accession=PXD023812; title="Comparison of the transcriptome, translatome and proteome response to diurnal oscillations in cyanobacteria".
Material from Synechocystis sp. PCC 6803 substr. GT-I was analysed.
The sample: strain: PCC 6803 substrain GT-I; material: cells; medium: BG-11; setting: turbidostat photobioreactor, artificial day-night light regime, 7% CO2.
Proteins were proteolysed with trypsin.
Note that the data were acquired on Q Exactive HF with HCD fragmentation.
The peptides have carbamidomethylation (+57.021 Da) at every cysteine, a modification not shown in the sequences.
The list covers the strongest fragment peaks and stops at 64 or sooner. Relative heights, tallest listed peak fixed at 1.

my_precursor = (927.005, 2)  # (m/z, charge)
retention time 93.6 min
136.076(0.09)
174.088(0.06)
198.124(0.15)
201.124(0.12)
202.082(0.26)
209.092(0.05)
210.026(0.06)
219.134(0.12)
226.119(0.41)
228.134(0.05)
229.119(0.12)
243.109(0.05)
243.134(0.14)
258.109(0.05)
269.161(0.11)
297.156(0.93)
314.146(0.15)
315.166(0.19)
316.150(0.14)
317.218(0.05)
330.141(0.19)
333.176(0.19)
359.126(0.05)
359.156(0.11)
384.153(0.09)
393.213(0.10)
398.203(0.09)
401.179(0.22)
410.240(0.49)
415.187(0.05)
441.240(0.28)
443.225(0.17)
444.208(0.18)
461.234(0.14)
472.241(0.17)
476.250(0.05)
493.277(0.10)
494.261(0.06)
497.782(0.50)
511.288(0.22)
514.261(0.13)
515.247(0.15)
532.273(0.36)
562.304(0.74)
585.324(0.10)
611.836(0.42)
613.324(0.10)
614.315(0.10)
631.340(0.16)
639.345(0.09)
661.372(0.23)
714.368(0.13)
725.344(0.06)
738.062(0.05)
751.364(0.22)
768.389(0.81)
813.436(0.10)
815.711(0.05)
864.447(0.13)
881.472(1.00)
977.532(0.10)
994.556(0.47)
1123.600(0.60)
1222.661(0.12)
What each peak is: 219.134 = y2, 333.176 = y3, 461.234 = y5, 532.273 = y6, 631.340 = y7, 226.119 = b2, 297.156 = b3, 410.240 = b4, 511.288 = b5, 639.345 = b6, 768.389 = b7, 881.472 = b8, 994.556 = b9, 1123.600 = b10, 1222.661 = b11, 201.124 = y2-H2O, 315.166 = y3-H2O, 316.150 = y3-NH3, 443.225 = y5-H2O, 444.208 = y5-NH3, 514.261 = y6-H2O, 515.247 = y6-NH3, 613.324 = y7-H2O, 614.315 = y7-NH3, 209.092 = b2-NH3, 393.213 = b4-NH3, 493.277 = b5-H2O, 494.261 = b5-NH3, 751.364 = b7-NH3, 864.447 = b8-NH3, 977.532 = b9-NH3, 198.124 = a2, 269.161 = a3, 174.088 = internal NS-CO, 202.082 = internal NS, 228.134 = internal VAG, 229.119 = internal EV, 243.109 = internal GAN, 243.134 = internal EL, 258.109 = internal QE, 314.146 = internal AGAN, 330.141 = internal GANS, 359.156 = internal TQE, 472.241 = internal ITQE
Putative peptide: (+26.02)-QAAITQELLEVVAGANSL (confidence 0.80) / other (confidence 0.20)